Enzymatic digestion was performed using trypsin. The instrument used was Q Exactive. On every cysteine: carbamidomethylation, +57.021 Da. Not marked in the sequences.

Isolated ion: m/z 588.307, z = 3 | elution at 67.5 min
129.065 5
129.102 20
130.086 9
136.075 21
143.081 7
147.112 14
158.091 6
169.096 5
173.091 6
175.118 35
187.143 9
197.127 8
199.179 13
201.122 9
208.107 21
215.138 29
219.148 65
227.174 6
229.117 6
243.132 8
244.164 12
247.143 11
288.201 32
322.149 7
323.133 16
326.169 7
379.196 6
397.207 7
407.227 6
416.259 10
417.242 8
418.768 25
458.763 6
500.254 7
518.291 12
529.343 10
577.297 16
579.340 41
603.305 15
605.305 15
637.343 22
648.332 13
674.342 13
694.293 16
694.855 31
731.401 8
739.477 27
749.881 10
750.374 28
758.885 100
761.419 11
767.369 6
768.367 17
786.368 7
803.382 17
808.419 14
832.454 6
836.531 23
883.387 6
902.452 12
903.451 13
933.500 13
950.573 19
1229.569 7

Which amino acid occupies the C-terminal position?
That is arginine (R).

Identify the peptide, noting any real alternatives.
FVQDTLRGDNVTEIR (confidence 99%)

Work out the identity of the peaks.
158.091 y(1)-NH3, 175.118 y(1), 219.148 a(2), 247.143 b(2), 288.201 y(2), 417.242 y(3), 518.291 y(4), 637.343 y(11) 2+, 694.855 y(12) 2+, 731.401 y(6), 749.881 y(13)-H2O 2+, 750.374 y(13)-NH3 2+, 758.885 y(13) 2+, 808.419 y(14) 2+, 903.451 y(8)

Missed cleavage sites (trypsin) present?
1, located after R7.

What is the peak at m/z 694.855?
The signal at m/z 694.855 is annotated y(12) 2+: the last 12 residues (DTLRGDNVTEIR), charge 2+.

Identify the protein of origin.
Trafficking protein particle complex subunit (TRAPPC3, A0A671XZ51), residues 151 to 165.